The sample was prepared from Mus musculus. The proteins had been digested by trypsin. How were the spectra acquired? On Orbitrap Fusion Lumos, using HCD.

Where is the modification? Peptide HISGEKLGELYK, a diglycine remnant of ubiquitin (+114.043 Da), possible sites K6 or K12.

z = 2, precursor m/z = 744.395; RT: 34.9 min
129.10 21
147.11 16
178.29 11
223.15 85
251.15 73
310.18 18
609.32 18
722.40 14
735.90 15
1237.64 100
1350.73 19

A fit to y1+ at 147.11, y2+ at 310.18 and y5+ at 609.32 is obtained with K6 and not with K12. The site turns out to be K6: HISGEK[GG]LGELYK.

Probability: 0.99
Interpreted peaks: y1-H2O+ (129.10), y1+ (147.11), a2+ (223.15), b2+ (251.15), y2+ (310.18), y5+ (609.32), y6+ (722.40), y10+ (1237.64), y11+ (1350.73)